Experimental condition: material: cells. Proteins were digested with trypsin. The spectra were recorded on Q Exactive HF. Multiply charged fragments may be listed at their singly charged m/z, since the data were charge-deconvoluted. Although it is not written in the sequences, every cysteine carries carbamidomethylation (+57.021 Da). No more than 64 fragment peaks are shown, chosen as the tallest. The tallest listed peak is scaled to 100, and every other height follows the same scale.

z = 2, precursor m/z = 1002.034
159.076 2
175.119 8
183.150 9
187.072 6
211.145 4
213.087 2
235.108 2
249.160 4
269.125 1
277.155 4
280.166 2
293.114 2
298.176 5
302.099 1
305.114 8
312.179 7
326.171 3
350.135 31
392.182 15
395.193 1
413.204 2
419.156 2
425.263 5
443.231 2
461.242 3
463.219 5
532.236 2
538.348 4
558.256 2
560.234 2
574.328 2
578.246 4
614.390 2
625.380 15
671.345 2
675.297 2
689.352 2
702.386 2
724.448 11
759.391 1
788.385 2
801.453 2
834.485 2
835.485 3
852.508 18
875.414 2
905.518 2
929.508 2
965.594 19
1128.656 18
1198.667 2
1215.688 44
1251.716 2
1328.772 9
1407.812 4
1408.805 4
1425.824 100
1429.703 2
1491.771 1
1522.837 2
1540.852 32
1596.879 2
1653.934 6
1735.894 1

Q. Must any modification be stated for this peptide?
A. No, there is none to report.

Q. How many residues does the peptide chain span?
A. 17 residues.

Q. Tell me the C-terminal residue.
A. That is arginine (R).

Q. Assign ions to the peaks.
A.
175.12 y1+
312.18 y2+
425.26 y3+
538.35 y4+
625.38 y5+
724.45 y6+
852.51 y7+
965.59 y8+
1128.66 y9+
1215.69 y10+
1328.77 y11+
1425.82 y12+
1540.85 y13+
1653.93 y14+
187.07 b2+
350.14 b3+
463.22 b4+
578.25 b5+
675.30 b6+
788.39 b7+
875.41 b8+
835.49 y7-NH3+
1198.67 y10-NH3+
1407.81 y12-H2O+
1408.81 y12-NH3+
1522.84 y13-H2O+
560.23 b5-H2O+
159.08 a2+
183.15 PI-CO internal
211.15 PI internal
213.09 DP internal
235.11 AY internal
249.16 YL-CO internal
277.16 YL internal
280.17 PIS-H2O internal
298.18 PIS internal
326.17 LDP internal
392.18 YLD internal
413.20 DPIS internal
461.24 PISY internal
574.33 PISYL internal
702.39 PISYLQ internal

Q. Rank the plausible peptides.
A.
  DAYLDPISYLQVSLLHR, probability 99%

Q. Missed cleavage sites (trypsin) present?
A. None.